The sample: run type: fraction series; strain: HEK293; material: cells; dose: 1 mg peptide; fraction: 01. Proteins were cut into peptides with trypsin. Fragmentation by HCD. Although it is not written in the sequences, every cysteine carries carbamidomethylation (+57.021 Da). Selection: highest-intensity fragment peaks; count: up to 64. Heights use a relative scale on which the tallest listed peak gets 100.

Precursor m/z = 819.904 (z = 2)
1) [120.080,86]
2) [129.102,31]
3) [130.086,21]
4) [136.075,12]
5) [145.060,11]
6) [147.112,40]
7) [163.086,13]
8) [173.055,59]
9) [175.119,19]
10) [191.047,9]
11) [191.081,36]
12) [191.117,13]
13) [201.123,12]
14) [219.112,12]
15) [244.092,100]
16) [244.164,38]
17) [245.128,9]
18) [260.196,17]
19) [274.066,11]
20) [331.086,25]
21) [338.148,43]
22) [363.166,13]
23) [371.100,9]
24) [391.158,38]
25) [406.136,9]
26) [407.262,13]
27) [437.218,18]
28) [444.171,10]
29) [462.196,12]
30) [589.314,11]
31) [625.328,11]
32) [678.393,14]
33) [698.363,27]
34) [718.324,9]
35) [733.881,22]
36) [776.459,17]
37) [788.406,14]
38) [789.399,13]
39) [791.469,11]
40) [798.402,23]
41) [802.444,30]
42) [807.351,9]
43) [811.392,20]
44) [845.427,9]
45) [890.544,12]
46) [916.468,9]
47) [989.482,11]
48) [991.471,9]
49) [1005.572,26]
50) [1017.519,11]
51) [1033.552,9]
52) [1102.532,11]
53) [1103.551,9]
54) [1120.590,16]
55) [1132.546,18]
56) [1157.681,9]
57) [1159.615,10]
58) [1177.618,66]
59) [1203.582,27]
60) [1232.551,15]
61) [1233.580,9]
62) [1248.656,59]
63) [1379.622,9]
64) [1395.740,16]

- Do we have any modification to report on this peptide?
  Yes. Present: carbamylation on the N-terminus.

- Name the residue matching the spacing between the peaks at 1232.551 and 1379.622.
  They sit 147.071 apart, and that matches phenylalanine (F) (residue mass 147.068).

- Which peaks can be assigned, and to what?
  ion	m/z
y1	147.112
y2	260.196
y3	407.262
y5	678.393
y6	791.469
y7	890.544
y8	1005.572
y9	1120.590
y10	1177.618
y10^2+	589.314
y11	1248.656
y12	1395.740
y12^2+	698.363
y13^2+	733.881
b1	173.055
b2	244.092
b3	391.158
b4	462.196
b11	1232.551
b12	1379.622
y1-H2O	129.102
y1-NH3	130.086
y10-H2O	1159.615
a1	145.060
a3	363.166
p-NH3^2+	811.392
internal-AF-CO	191.117
internal-AF	219.112
imm(F)	120.080

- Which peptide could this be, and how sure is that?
  (carb)-EAFAGDDVIRDFLK
Match probability: 0.99

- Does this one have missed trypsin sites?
  n = 1; after R10.

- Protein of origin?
  U3 small nucleolar RNA-associated protein 14 homolog A (UTP14A, Q9BVJ6), residues 597 to 610 (other genes whose proteins hold it: 1).

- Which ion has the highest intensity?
  m/z 244.092 represents b2, namely the first 2 residues (EA), charge 1+.